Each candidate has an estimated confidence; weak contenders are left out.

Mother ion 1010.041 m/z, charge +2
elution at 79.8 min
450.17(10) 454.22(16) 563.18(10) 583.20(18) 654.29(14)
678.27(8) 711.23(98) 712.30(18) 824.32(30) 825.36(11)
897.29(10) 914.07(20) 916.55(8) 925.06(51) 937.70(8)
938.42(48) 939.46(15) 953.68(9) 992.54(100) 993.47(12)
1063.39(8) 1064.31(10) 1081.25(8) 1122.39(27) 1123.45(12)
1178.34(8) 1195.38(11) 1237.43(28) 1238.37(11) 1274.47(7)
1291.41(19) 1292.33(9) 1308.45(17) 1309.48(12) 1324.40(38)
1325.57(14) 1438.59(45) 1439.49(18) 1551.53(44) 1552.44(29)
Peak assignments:
454.22	y3
583.20	y4
654.29	y5
711.23	y6
824.32	y7
938.42	y8
1122.39	y10
1237.43	y11
1324.40	y12
1438.59	y13
1551.53	y14
925.06	y17^2
953.68	y18^2
897.29	b9
1081.25	b11
1195.38	b12
1308.45	b13
450.17	b5-H2O
563.18	b6-H2O
678.27	b7-NH3
1063.39	b11-H2O
1064.31	b11-NH3
712.30	y6 13C
825.36	y7 13C
939.46	y8 13C
1123.45	y10 13C
1238.37	y11 13C
1309.48	b13 13C
1325.57	y12 13C
1439.49	y13 13C
1552.44	y14 13C
Top hit: IGPSILNSDLANLGAEC[Carbamidomethyl]LR[Label:13C(6)] 99%
Formula: C79[13C]6H145N25O29S
Calculated monoisotopic mass: 2018.0562 Da
Share of listed intensity explained: 78%
Neutral mass: 2018.067 Da

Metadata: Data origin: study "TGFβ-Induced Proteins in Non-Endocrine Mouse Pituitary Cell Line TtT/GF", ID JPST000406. This one is from Mus musculus. Recorded for this sample: strain: TtT/GF; material: cultured cells; silac mix: vehicle (light) and SB431542 TGFβ receptor I inhibitor (heavy); fraction: fraction 3. The sample was digested using trypsin. MS used: LTQ Orbitrap. MS2 resolution: low (0.5 m/z tolerance).